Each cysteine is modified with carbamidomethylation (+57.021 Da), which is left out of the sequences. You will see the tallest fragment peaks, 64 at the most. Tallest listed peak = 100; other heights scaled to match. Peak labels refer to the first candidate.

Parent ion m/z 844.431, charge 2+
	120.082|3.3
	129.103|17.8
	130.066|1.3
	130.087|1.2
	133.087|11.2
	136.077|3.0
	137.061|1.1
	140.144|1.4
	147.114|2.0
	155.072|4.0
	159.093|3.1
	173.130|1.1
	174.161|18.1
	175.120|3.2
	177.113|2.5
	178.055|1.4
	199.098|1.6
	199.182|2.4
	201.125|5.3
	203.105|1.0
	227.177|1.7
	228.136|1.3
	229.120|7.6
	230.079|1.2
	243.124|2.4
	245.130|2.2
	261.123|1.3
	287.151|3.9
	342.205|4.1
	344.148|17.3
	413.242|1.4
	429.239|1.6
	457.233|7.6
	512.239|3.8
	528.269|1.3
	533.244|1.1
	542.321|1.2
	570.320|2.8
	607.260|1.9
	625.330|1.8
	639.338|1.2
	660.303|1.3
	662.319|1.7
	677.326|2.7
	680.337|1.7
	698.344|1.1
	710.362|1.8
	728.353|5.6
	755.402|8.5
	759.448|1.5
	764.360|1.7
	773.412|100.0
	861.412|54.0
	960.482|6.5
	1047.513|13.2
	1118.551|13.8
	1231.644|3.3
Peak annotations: y1+ = 175.120, y7+ = 677.326, y8+ = 764.360, y9+ = 861.412, y10+ = 960.482, y11+ = 1047.513, y12+ = 1118.551, y13+ = 1231.644, b2+ = 229.120, b3+ = 344.148, b4+ = 457.233, b5+ = 570.320, y7-NH3+ = 660.303, a2+ = 201.125, a4+ = 429.239, a5+ = 542.321, int LDL = 342.205, int DLLA = 413.242
Candidate: DLDLLASVPSPSSSGSR
Confidence: 0.99
Monoisotopic mass: 1686.8424 Da
Matched intensity: 40%
Bond coverage: 10 of 16
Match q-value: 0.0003
Organism: Homo sapiens

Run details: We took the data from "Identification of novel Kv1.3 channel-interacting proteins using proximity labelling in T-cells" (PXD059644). Sample species: Homo sapiens. Experimental condition: strain: Jurkat clone E6-1; material: cells; medium: RPMI-1640 with 10% FBS. Peptides were produced with trypsin as the protease. MS used: Q Exactive. Charge deconvolution was applied to those fragments whose charge was readable.